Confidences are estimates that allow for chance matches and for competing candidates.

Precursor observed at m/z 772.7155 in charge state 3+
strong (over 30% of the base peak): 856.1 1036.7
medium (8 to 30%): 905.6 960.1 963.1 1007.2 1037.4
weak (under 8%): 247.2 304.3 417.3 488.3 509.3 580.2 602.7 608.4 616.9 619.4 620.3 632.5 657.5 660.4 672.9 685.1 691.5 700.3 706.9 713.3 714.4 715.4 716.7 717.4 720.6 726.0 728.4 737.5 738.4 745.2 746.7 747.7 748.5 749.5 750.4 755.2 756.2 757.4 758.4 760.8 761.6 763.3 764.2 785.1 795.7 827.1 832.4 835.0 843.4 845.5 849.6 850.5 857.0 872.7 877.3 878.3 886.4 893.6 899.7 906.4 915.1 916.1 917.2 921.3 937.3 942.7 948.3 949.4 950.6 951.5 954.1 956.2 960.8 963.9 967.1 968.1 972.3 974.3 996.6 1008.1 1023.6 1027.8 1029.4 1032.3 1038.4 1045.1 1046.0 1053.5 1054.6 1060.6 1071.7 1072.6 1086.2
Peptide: KLNC[Carbamidomethyl]VVEPIWEAEEMALER
Match confidence: 99%
Next best: -
Calculated monoisotopic mass: 2315.1290 Da
Precursor error: -1.9 ppm
Bonds covered: 9 of 18
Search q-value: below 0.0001
Neutral mass: 2315.125 Da
Fragment assignments: 417.3: y3; 488.3: y4; 619.4: y5; 948.3: y8; 737.5: y12 2+; 1053.5: b9; 685.1: b11 2+; 720.6: b12 2+; 849.6: b14 2+; 915.1: b15 2+; 950.6: b16 2+; 1007.2: b17 2+; 1071.7: b18 2+; 949.4: y8 M+1; 1054.6: b9 M+1

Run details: Derived from Magallana gigas. Conditions of this sample: material: gill mitochondria; extract: phosphoprotein-enriched mitochondrial proteins. Digested with trypsin. Fragments were measured at unit resolution, so match them within 0.5 m/z.